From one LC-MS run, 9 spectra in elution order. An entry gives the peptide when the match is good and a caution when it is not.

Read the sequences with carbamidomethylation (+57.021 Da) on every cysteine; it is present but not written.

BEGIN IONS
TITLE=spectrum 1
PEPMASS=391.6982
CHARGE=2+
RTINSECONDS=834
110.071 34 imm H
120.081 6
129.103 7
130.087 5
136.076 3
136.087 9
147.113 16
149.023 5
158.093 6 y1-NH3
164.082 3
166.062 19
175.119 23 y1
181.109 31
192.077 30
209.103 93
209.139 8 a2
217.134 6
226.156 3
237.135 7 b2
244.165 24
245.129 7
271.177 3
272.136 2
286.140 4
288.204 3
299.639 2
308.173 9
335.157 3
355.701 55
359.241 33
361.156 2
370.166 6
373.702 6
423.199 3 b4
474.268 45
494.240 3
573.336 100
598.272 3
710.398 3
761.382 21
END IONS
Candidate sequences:
  HVDAQGR, 0.35
  AVHDDPK picked at isotope +1, 0.30
Measured neutral mass: 781.382 Da

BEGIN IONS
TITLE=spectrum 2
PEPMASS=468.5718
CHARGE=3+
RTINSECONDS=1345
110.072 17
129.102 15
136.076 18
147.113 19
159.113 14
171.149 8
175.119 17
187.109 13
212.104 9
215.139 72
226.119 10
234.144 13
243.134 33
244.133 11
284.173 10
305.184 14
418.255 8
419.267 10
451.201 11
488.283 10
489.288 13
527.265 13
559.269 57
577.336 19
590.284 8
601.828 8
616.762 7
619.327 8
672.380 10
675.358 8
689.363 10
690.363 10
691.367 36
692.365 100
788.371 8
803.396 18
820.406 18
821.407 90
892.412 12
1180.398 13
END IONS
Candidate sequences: unknown
Measured neutral mass: 1402.694 Da

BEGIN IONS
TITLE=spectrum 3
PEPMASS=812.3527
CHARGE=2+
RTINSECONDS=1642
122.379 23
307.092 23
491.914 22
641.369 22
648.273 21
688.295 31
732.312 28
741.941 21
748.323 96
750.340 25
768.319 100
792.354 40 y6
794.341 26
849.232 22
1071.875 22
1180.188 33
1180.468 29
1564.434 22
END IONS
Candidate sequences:
  MGEQEEKMQEQEK, 0.60
Measured neutral mass: 1622.691 Da

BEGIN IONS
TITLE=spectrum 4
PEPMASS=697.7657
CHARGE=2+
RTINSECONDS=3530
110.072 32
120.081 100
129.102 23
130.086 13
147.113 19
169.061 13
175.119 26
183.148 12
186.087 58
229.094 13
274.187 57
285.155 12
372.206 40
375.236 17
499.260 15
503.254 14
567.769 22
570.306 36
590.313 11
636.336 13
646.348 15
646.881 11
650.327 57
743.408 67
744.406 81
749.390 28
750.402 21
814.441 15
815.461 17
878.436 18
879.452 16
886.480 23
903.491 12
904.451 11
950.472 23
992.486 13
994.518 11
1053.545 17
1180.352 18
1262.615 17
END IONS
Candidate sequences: no confident match
Measured neutral mass: 1393.517 Da

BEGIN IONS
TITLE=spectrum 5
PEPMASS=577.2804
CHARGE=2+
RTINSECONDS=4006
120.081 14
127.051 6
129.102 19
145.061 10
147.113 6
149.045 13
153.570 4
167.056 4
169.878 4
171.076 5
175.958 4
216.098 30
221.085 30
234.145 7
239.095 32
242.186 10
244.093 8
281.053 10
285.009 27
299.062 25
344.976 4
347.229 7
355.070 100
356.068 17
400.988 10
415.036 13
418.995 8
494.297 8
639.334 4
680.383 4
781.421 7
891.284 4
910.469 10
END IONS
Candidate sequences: none found
Measured neutral mass: 1152.546 Da

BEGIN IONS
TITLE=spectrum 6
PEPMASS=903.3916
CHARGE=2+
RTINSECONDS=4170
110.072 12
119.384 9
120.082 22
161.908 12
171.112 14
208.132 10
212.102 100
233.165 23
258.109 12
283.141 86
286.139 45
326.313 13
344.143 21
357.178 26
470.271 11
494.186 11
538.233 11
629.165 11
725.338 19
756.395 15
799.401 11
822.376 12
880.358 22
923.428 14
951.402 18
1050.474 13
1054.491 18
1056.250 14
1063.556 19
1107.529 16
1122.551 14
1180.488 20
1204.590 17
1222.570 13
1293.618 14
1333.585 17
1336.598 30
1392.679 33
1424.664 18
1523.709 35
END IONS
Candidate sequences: no peptide assigned
Measured neutral mass: 1804.769 Da

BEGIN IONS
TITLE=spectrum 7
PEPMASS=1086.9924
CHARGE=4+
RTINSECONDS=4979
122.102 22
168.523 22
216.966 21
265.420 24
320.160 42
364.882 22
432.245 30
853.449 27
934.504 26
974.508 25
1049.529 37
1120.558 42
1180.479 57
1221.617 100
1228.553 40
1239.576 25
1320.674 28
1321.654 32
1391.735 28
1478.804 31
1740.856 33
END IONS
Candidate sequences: unidentified
Measured neutral mass: 4343.940 Da

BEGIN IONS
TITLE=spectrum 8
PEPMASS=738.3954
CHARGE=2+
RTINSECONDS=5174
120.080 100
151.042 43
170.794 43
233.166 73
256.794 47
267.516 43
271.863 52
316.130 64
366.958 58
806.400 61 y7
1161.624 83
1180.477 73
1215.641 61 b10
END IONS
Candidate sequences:
  KNKWLLESTDNK, 0.35
Measured neutral mass: 1474.776 Da

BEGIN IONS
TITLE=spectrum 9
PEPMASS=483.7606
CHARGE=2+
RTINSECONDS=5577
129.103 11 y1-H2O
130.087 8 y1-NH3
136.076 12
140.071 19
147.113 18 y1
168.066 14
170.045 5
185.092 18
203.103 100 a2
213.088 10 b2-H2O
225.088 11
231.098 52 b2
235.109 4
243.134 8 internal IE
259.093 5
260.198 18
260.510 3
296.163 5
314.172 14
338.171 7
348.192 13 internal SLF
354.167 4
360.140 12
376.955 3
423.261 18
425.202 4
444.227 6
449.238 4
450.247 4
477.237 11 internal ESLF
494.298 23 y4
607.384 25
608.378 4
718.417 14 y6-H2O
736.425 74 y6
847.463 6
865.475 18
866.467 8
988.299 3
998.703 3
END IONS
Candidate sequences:
  ETIESLFK, 0.15
  ETIESIFK, 0.15
Measured neutral mass: 965.507 Da

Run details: Species of origin: Homo sapiens. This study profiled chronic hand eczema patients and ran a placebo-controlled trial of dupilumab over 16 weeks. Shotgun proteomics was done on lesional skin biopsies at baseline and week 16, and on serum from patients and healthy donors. Conditions of this sample: material: skin. Cleaved with trypsin. Fragment spectra were generated by HCD and measured on Orbitrap Exploris 480.